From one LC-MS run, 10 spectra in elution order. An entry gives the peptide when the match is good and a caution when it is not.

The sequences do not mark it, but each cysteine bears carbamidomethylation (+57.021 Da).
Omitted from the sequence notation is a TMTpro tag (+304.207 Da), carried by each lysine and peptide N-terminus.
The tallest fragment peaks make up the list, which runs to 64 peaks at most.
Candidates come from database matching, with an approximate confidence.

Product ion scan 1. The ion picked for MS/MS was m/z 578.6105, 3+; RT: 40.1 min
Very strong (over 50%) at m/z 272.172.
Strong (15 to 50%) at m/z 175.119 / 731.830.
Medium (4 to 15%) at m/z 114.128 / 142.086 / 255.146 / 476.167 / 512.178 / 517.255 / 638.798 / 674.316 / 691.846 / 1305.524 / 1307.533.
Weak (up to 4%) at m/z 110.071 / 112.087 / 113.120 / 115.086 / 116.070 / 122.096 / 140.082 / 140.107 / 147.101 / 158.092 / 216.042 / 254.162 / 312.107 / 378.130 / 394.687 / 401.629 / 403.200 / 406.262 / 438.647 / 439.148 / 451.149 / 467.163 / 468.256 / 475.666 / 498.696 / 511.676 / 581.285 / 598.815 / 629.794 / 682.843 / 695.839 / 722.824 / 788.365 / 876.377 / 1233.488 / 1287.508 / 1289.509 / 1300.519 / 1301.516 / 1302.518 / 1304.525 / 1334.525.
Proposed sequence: TY[Phospho]RLDAGDADPR
Chance of being right: 99%
Organism: Homo sapiens; Observed mass: 1732.810 Da
Assigned peaks: y2 = 272.172; b10++ = 731.830; y1 = 175.119; b8++ = 638.798; y2-NH3 = 255.146; b5++ = 517.255; b9++ = 674.316; y2-H2O = 254.162; b10-H2O++ = 722.824; immonium R-NH3 = 112.087; b8-H2O++ = 629.794; b3++ = 403.200; b7++ = 581.285; y1-NH3 = 158.092; b3-NH3 = 788.365; b3-NH3++ = 394.687; b1 = 406.262; immonium Y(ph) = 216.042

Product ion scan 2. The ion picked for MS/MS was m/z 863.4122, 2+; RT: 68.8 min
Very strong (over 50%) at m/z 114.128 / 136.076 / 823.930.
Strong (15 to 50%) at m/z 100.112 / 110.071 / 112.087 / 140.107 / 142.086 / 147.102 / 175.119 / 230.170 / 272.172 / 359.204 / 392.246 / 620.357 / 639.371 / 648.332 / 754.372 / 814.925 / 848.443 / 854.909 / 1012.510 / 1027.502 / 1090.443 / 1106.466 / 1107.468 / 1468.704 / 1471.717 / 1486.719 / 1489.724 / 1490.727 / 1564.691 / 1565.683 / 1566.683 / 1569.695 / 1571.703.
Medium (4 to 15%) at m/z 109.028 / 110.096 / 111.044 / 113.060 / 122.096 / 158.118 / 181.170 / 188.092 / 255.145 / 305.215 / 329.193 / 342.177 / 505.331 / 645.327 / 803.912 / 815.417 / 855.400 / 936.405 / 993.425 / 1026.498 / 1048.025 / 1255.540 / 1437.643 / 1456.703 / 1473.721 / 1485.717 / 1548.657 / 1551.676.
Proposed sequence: SLDNGGY[Phospho]YISPR
Chance of being right: 50%
Other possibilities: SLDNGGYY[Phospho]ISPR (50%)
The doubt is over which residue is modified.
Organism: Homo sapiens; Observed mass: 1724.810 Da
Assigned peaks, assuming the first: immonium Y = 136.076; y2 = 272.172; y1 = 175.119; b3 = 620.357; y9 = 1106.466; immonium R-NH3 = 112.087; b1 = 392.246; y3 = 359.204; b6 = 848.443; intact tag = 305.215; y2-NH3 = 255.145; y3-NH3 = 342.177; b2 = 505.331

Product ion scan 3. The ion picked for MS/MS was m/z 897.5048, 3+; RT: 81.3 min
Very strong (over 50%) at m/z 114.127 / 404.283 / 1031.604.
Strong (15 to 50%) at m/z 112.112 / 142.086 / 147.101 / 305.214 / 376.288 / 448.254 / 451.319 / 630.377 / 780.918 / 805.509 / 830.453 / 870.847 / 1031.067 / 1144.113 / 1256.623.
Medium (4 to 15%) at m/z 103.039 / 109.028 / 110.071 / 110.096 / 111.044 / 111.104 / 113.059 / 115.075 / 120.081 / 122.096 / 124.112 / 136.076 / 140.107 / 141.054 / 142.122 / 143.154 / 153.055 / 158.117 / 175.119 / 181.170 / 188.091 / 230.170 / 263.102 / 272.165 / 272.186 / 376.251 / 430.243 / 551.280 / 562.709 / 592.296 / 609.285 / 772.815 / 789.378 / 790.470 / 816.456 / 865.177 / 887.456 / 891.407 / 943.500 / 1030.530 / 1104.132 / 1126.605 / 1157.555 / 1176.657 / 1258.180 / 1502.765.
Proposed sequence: VPEPGY[Phospho]TKVPEPGSIK
Chance of being right: 90%
Organism: Homo sapiens; Observed mass: 2689.493 Da
Assigned peaks: b1 = 404.283; y7 = 1031.604; y5 = 805.509; a1 = 376.288; intact tag = 305.214; y15++ = 1144.113; y1 = 451.319; b8++ = 780.918; b3 = 630.377; y13++ = 1031.067; b9++ = 830.453; immonium Y = 136.076; internal PGY[Phospho]TKV = 1030.530; b11++ = 943.500

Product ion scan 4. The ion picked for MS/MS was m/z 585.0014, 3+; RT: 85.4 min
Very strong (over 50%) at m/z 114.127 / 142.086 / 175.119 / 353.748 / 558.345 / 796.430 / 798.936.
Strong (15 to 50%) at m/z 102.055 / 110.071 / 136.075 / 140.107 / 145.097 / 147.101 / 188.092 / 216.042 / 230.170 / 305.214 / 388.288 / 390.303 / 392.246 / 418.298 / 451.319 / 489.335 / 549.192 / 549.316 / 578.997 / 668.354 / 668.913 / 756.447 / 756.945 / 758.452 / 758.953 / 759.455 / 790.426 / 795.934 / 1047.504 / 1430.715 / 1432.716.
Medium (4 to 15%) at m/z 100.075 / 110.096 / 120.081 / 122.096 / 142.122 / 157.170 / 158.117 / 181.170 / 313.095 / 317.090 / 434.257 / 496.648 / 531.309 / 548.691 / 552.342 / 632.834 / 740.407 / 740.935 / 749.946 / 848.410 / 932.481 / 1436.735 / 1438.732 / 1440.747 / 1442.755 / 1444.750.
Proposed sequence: LASY[Phospho]LDKVR
Chance of being right: 98%
Observed mass: 1751.982 Da
Assigned peaks: y1 = 175.119; y3++ = 353.748; immonium Y(ph) = 216.042; immonium Y = 136.075; precursor-H2O+++ = 578.997; intact tag = 305.214; b6 = 1047.504; b1 = 418.298; b2 = 489.335; a1 = 390.303; y8++ = 668.354; b7++ = 740.407; precursor-H3PO4+++ = 552.342; y7++ = 632.834; b5 = 932.481

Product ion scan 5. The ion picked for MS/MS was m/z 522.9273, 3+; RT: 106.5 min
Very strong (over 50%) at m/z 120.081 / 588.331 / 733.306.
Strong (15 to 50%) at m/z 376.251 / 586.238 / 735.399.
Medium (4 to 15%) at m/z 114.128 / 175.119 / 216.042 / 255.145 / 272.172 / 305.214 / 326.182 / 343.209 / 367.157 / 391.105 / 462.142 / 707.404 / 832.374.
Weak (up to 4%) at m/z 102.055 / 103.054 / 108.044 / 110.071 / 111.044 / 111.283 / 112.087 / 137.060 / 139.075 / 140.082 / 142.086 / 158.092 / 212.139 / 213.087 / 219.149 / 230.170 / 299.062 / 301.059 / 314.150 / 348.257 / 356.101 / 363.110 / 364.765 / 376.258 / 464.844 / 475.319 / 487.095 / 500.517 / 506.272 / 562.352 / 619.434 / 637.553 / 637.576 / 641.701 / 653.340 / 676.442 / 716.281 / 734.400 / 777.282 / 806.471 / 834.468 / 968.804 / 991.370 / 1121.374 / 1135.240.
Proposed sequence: APDFVFY[Phospho]APR
Chance of being right: 99%
Observed mass: 1565.760 Da
Assigned peaks: immonium F = 120.081; y5 = 733.306; b3 = 588.331; b1 = 376.251; y4 = 586.238; b4 = 735.399; y6 = 832.374; y2-NH3 = 255.145; a4 = 707.404; y5++ = 367.157; y2 = 272.172; y3 = 343.209; y1 = 175.119; internal FY[Phospho] = 391.105; internal FY[Phospho]A = 462.142; intact tag = 305.214; immonium Y(ph) = 216.042; y3-NH3 = 326.182; internal FY[Phospho]-CO = 363.110; b5 = 834.468; a1 = 348.257; immonium R-NH3 = 112.087; a5 = 806.471; y1-NH3 = 158.092; y5-NH3 = 716.281; internal PD = 213.087

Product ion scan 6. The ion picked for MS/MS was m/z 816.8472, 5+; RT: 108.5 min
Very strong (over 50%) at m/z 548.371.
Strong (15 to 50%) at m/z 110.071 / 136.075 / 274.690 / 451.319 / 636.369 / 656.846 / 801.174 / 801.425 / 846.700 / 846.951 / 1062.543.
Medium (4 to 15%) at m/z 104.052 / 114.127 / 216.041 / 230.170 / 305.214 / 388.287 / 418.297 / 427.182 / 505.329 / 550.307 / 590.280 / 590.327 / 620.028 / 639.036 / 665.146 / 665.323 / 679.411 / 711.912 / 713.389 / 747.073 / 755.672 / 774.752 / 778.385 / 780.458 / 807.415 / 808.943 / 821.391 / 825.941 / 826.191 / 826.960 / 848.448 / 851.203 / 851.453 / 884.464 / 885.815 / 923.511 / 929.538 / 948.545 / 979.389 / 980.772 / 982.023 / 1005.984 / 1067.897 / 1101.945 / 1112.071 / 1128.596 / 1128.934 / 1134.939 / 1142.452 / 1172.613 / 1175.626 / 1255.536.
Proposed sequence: ISMPDVDLHLKGPNVKGEY[Phospho]DVTMPK
Chance of being right: 99%
Organism: Homo sapiens; Observed mass: 4079.200 Da
Assigned peaks: y2 = 548.371; y2++ = 274.690; immonium H = 110.071; b9++ = 656.846; b7 = 1062.543; y1 = 451.319; immonium Y = 136.075; b3 = 636.369; b5 = 848.448; b8 = 1175.626; y3 = 679.411; y4 = 780.458; b1 = 418.297; immonium M = 104.052; b11+++ = 620.028; y16+++ = 923.511; b2 = 505.329; y15+++ = 885.815; b10++ = 713.389; internal PDVD = 427.182; b11++ = 929.538; b20+++ = 1067.897; y14++ = 1112.071; b12+++ = 639.036; intact tag = 305.214; b18+++ = 948.545; immonium Y(ph) = 216.041

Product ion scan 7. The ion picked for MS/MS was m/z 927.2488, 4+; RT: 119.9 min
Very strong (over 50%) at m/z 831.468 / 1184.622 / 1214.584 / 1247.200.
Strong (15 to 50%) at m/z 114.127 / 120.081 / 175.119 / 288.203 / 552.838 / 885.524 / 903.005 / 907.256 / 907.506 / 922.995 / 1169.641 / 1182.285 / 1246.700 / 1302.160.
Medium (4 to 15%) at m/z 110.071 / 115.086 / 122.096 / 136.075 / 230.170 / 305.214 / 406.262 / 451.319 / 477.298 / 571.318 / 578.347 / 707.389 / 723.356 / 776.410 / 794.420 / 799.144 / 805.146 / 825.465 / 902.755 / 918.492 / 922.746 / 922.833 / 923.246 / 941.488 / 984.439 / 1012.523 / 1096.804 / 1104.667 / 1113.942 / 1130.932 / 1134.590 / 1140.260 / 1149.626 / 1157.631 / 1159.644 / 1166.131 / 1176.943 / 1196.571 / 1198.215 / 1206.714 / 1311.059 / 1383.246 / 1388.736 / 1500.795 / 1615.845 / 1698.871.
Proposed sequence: TATESFASDPILY[Phospho]RPVAVALDTKGPEIR
Chance of being right: 90%
Organism: Homo sapiens; Observed mass: 3704.966 Da
Assigned peaks: y19+++ = 831.468; b9 = 1214.584; y19++ iso1 = 1247.200; y7++ = 552.838; immonium F = 120.081; y19++ = 1246.700; precursor-H3PO4++++ iso1 = 903.005; y2 = 288.203; y1 = 175.119; y14++ = 885.524; precursor-NH3++++ = 922.995; b4 = 707.389; immonium Y = 136.075; b1 = 406.262; precursor-H3PO4++++ = 902.755; y7 = 1104.667; b6 = 941.488; b26+++ = 1140.260; precursor-NH3++++ iso1 = 923.246; b5 = 794.420; b2 = 477.298; b5-H2O = 776.410; b9-H2O = 1196.571; intact tag = 305.214; b7 = 1012.523; y22++ = 1383.246; internal PILY[Phospho]R = 723.356; y5 = 571.318; precursor-H2O++++ = 922.746; b3 = 578.347

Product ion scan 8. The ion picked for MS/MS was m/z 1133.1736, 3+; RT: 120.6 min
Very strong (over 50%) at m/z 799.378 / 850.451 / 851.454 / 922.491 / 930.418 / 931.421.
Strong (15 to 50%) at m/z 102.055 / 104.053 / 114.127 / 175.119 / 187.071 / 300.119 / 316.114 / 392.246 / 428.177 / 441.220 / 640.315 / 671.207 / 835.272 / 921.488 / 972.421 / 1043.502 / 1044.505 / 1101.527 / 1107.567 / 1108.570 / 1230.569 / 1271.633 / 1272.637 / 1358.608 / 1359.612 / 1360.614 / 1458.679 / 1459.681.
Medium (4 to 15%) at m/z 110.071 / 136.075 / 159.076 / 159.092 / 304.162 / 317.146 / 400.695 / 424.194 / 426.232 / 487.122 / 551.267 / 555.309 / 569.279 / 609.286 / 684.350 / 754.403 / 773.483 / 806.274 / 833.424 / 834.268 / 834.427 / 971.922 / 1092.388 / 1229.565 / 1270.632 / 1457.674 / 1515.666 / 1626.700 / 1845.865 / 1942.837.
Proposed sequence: SYEDMIGEEVPSDQY[Phospho]YWAPLAQHER
Chance of being right: 80%
Other possibilities: SYEDMIGEEVPS[Phospho]DQYYWAPLAQHER (15%)
The doubt is over which residue is modified.
Organism: Homo sapiens; Observed mass: 3396.499 Da
Assigned peaks, assuming the first: y7 iso1 = 851.454; y7 = 850.451; b4 = 799.378; b5 iso1 = 931.421; b5 = 930.418; y8 = 921.488; internal GE = 187.071; internal PSDQY[Phospho] = 671.207; immonium M = 104.053; b6 = 1043.502; y3 = 441.220; internal PSDQ = 428.177; y5 = 640.315; b9 = 1358.608; y9 = 1107.567; internal PSD = 300.119; b1 = 392.246; immonium E = 102.055; y1 = 175.119; internal GEE = 316.114; internal PSDQY[Phospho]Y = 834.268; b2 = 555.309; b8 = 1229.565; y4 = 569.279; b3 = 684.350; y10 = 1270.632; b10 = 1457.674; y2 = 304.162; internal DQY[Phospho] = 487.122; internal GE-CO = 159.076; immonium W = 159.092; y3-NH3 = 424.194; immonium Y = 136.075; y7-NH3 = 833.424; y4-H2O = 551.267; immonium H = 110.071

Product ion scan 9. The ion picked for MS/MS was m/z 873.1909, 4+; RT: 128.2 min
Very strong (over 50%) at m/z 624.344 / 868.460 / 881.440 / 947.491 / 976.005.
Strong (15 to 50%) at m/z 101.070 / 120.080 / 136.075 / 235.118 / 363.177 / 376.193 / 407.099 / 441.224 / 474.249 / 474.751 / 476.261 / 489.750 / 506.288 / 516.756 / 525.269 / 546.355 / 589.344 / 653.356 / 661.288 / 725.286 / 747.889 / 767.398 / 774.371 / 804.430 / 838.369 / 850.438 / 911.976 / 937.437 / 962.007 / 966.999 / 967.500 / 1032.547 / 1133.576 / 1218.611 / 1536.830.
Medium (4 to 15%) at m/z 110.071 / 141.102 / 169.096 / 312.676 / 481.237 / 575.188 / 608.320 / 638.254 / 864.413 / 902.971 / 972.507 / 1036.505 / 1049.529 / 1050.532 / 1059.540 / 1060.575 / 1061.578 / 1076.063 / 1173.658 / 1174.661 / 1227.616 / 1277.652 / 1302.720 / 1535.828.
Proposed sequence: QLYEEEIRELQSQISDTSVVLSM[Oxidation]DNSR
Chance of being right: 99%
Organism: Homo sapiens; Observed mass: 3488.734 Da
Assigned peaks: b13++ = 976.005; b11++ = 868.460; immonium Y = 136.075; y6 = 725.286; b14++ = 1032.547; y7 = 838.369; y8 = 937.437; b10++ = 804.430; y7-CH4SO = 774.371; y6-CH4SO = 661.288; b18-H2O++ = 1218.611; b16++ = 1133.576; b12++ = 911.976; b5 = 967.500; b2 = 546.355; y3 = 376.193; b9++ = 747.889; immonium Q = 101.070; b13-H2O++ = 966.999; y5 = 638.254; b12-H2O++ = 902.971; y9-CH4SO = 972.507; y9 = 1036.505; b18++ = 1227.616; b15++ = 1076.063; y10-CH4SO = 1059.540

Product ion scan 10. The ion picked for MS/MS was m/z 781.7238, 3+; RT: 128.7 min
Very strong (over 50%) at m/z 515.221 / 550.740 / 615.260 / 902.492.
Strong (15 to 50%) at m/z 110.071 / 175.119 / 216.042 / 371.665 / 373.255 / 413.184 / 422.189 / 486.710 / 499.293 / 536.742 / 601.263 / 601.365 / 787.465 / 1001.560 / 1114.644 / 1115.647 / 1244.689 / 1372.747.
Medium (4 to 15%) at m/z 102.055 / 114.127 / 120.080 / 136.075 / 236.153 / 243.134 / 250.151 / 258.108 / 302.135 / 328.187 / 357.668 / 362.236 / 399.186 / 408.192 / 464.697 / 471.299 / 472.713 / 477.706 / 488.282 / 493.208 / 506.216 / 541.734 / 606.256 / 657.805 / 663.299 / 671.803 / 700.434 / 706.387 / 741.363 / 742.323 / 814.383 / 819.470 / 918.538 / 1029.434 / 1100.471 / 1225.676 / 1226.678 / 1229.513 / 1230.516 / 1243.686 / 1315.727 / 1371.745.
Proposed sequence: GHY[Phospho]TEGAELVDSVLDVVR
Chance of being right: 99%
Observed mass: 2342.150 Da
Assigned peaks: b6++ = 515.221; y8 = 902.492; b8++ = 615.260; b7++ = 550.740; y9 = 1001.560; y7 = 787.465; b5++ = 486.710; b3++ = 371.665; b4++ = 422.189; b2 = 499.293; y3 = 373.255; y10 iso1 = 1115.647; y10 = 1114.644; immonium Y(ph) = 216.042; y1 = 175.119; b4-H2O++ = 413.184; y5 = 601.365; immonium H = 110.071; y11 iso1 = 1244.689; b6-H2O++ = 506.216; y11 = 1243.686; b9++ = 671.803; b2++ = 250.151; b8-H2O++ = 606.256; b3 = 742.323; y4 = 488.282; b7-H2O++ = 541.734; b1 = 362.236; y13 = 1371.745; y6 = 700.434; immonium E = 102.055; b5-H2O++ = 477.706; a2 = 471.299; b8 iso1 = 1230.516; b7 = 1100.471; y11-H2O iso1 = 1226.678; y11-H2O = 1225.676; immonium Y = 136.075; b8 = 1229.513; internal EGA = 258.108; internal VDS = 302.135; internal EL = 243.134; internal LVD = 328.187; b6 = 1029.434

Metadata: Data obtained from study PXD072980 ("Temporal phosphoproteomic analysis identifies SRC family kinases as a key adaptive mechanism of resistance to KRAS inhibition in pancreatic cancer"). The sample derives from Homo sapiens. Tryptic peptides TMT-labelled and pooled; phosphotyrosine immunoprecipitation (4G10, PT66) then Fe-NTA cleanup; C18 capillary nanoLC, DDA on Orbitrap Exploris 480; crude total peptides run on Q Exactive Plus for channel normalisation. The sample: strain: Panc 04.03; material: pancreatic cancer cells. Digestion of the proteins employed trypsin. Instrument: Orbitrap Exploris 480 (fragmentation by HCD).